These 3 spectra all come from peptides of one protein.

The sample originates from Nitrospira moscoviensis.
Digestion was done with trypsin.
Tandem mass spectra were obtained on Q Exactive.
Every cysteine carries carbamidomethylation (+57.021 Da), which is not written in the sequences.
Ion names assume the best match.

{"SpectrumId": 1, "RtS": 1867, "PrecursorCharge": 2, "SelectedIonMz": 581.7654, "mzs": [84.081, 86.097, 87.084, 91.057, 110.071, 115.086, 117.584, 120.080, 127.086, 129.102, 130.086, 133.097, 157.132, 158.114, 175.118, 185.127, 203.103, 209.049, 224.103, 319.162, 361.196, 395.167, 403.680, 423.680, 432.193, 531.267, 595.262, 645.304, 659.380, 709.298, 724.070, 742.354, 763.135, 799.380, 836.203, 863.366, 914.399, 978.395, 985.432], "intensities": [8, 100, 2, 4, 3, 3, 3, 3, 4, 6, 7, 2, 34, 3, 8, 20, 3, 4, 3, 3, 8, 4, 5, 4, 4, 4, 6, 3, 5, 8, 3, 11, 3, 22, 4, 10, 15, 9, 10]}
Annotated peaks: 175.118 [y1 +R] | 361.196 [y2 +W] | 595.262 [y4 +SM(ox)] | 709.298 [y5 +N] | 403.680 [y6²⁺ +P] | 432.193 [y7²⁺ +G] | 978.395 [y8 +D] | 185.127 [b2 +IA] | 531.267 [y4-CH4SO] | 645.304 [y5-CH4SO] | 742.354 [y6-CH4SO] | 395.167 [y6-NH3²⁺] | 799.380 [y7-CH4SO] | 423.680 [y7-NH3²⁺] | 157.132 [a2] | 86.097 [imm L/I]
Rank 1: IADGPNSM(ox)WR
ID confidence: 99%

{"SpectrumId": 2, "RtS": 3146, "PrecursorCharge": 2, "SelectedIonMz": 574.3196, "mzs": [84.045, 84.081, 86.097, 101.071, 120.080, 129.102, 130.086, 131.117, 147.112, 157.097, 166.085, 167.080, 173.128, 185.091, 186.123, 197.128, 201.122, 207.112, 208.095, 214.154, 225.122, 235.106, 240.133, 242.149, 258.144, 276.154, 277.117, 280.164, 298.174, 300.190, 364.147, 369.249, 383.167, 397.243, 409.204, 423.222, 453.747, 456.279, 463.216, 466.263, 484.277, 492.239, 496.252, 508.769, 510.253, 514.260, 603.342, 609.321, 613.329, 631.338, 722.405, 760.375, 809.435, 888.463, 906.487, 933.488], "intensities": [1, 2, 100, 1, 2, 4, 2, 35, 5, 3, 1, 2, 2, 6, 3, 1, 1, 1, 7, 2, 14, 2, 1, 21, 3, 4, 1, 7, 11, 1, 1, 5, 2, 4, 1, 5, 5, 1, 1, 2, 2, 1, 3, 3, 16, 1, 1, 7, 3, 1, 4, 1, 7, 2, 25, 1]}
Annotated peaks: 147.112 [y1 +K] | 276.154 [y2 +E] | 423.222 [y3 +F] | 510.253 [y4 +S] | 609.321 [y5 +V] | 722.405 [y6 +L] | 809.435 [y7 +S] | 906.487 [y8 +P] | 453.747 [y8²⁺] | 242.149 [b2 +IQ] | 129.102 [y1-H2O] | 130.086 [y1-NH3] | 258.144 [y2-H2O] | 492.239 [y4-H2O] | 508.769 [y9-H2O²⁺] | 225.122 [b2-NH3] | 409.204 [b4-NH3] | 214.154 [a2] | 157.097 [int. PS-CO] | 167.080 [int. PS-H2O] | 173.128 [int. SL-CO] | 185.091 [int. PS] | 201.122 [int. SL] | 207.112 [int. SF-CO] | 235.106 [int. SF] | 277.117 [int. FE] | 280.164 [int. PSL-H2O] | 298.174 [int. PSL] | 300.190 [int. SLV] | 364.147 [int. SFE] | 397.243 [int. PSLV] | 463.216 [int. VSFE] | 484.277 [int. PSLVS] | 631.338 [int. PSLVSF] | 84.045 [imm E-H2O] | 84.081 [imm K-NH3] | 86.097 [imm L/I] | 101.071 [imm Q] | 120.080 [imm F]
Rank 1: IQPSLVSFEK
ID confidence: 99%

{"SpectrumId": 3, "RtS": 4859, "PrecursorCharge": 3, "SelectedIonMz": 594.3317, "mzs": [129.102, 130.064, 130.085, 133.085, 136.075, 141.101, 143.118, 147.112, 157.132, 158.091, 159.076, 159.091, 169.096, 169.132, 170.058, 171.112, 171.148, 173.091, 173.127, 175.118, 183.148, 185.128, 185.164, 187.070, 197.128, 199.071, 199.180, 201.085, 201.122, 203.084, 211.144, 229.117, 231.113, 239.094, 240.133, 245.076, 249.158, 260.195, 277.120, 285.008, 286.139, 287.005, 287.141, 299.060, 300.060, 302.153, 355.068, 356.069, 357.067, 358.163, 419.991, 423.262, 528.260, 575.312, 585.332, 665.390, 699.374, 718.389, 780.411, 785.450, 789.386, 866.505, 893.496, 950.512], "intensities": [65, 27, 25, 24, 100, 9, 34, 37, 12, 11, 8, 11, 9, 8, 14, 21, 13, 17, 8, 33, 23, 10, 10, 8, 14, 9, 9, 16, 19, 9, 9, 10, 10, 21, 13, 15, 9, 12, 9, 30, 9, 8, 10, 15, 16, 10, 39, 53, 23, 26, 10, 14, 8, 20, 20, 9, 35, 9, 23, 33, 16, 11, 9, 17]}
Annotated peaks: 147.112 [y1 +K] | 260.195 [y2 +I] | 423.262 [y3 +Y] | 665.390 [y5 +EL] | 780.411 [y6 +D] | 893.496 [y7 +L] | 950.512 [y8 +G] | 718.389 [b7] | 129.102 [y1-H2O] | 130.085 [y1-NH3] | 286.139 [int. GLD] | 358.163 [int. LDE] | 136.075 [imm Y]
Rank 1: AKNLGAYLGLDELYIK
ID confidence: 99%

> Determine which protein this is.
Threonine synthase (thrC, A0A0K2GD70).

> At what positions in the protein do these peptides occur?
IADGPNSMWR (49-58), AKNLGAYLGLDELYIK (83-98), IQPSLVSFEK (395-404).

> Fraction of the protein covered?
Together they cover 36 out of 416 residues (9%).